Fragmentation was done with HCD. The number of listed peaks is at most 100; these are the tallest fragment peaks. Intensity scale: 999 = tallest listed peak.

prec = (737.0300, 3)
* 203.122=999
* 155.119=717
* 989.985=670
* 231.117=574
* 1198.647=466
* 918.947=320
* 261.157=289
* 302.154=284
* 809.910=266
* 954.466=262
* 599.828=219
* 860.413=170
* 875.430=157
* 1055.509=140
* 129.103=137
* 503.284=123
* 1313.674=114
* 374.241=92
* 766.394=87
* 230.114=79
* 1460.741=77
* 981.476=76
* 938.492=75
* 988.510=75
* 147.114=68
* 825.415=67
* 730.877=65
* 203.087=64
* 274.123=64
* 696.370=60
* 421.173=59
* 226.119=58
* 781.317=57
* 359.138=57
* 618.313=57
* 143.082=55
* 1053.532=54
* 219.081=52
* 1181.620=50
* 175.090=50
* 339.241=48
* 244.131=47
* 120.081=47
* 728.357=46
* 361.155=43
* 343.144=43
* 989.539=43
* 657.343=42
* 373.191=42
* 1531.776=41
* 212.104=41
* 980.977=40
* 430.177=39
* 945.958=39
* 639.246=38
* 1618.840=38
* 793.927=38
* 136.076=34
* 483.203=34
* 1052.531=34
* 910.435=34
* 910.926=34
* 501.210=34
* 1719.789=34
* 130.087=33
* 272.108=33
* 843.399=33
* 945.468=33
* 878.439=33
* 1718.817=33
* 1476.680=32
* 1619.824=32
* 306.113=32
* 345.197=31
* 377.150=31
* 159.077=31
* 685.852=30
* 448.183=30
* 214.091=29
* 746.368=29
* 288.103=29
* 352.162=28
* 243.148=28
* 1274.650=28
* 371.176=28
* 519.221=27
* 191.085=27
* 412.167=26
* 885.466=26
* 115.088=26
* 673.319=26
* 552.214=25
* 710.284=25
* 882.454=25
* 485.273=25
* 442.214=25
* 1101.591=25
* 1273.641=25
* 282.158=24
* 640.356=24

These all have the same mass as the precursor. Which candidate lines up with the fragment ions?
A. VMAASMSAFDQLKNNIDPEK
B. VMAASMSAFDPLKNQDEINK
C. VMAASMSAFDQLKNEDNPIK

Answer: B (VMAASMSAFDPLKNQDEINK). For the b and y ions, the match counts are 18 for A, 26 for B and 18 for C.

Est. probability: 0.99
Ions assigned: a2 = 203.12, y18++ = 989.99, b2 = 231.12, y10 = 1198.65, y16++ = 918.95, y2 = 261.16, b3 = 302.15, y14++ = 809.91, y17++ = 954.47, y10++ = 599.83, y7 = 860.41, y15++ = 875.43, y19++ = 1055.51, y1-H2O = 129.10, y4 = 503.28, y11 = 1313.67, y3 = 374.24, y13++ = 766.39, int(AAS) = 230.11, y12 = 1460.74, y18-NH3++ = 981.48, y8 = 988.51, y1 = 147.11, y12++ = 730.88, int(MA) = 203.09, int(MAA) = 274.12, int(PLKNQD) = 696.37, int(SAFD) = 421.17, y5 = 618.31, int(AA) = 143.08, int(SM) = 219.08, y10-NH3 = 1181.62, int(MA-CO) = 175.09, int(PLK) = 339.24, y2-NH3 = 244.13, imm F = 120.08, y6-H2O = 728.36, int(MAAS) = 361.16, y11++ = 657.34, b4 = 373.19, y13 = 1531.78, int(AAS-H2O) = 212.10, y18-H2O++ = 980.98, y17-NH3++ = 945.96, y16-NH3++ = 910.44, y1-NH3 = 130.09, y17-H2O++ = 945.47, int(SMS) = 306.11, a4 = 345.20, int(ASMS) = 377.15, int(AS) = 159.08, y6 = 746.37, int(SMS-H2O) = 288.10, y2-H2O = 243.15, int(SM-CO) = 191.09, int(AA-CO) = 115.09, y4-H2O = 485.27, b5-H2O = 442.21, y9 = 1101.59